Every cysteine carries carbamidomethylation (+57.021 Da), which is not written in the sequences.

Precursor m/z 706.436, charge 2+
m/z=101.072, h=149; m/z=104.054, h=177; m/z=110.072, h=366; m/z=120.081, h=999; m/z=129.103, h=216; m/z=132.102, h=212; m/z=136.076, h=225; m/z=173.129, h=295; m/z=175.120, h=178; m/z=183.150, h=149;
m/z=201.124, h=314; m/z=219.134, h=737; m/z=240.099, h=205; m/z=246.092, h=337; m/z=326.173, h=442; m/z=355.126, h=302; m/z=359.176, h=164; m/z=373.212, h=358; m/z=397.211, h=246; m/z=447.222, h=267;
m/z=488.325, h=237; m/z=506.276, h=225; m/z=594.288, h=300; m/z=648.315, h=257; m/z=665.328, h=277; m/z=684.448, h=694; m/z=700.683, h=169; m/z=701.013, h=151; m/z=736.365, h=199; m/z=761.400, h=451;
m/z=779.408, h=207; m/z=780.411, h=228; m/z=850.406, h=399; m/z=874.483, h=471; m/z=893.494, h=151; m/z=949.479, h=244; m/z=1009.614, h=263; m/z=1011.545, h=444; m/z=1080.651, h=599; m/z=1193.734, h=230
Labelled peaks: {"imm F": 120.081, "y2": 219.134, "b6": 684.448, "b10": 1080.651, "int(PLD)": 326.173, "y2-H2O": 201.124, "b9": 1009.614, "int(PLDA)": 397.211, "b4": 488.325, "b11": 1193.734, "y1": 132.102}
Assignment: KLVFPVPLDALSL, probability 0.99
Modifications: none; Theoretical neutral mass: 1410.8486 Da; Explained intensity: 40%; Bonds covered: 6 of 12; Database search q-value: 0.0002; Observed mass: 1410.857 Da
Probably mixed in: MNLASSFVNGFVNAAFGQDK (3+), giving b2 246.092, b3 359.176, y4 447.222, y5 594.288, y6 665.328, y7 736.365, y8 850.406, y9 949.479

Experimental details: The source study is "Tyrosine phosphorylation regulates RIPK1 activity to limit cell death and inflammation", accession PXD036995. The origin of the sample is Homo sapiens. Sample conditions: strain: HEK293T; material: cells; genotype: overexpression of Flag-tagged human RIPK1; treatment: anti-Flag pull-down of Flag-RIPK1; extract: anti-Flag immunoprecipitate, in-gel tryptic digest. Digestion of the proteins employed trypsin. Spectra were recorded on Orbitrap Fusion using HCD fragmentation.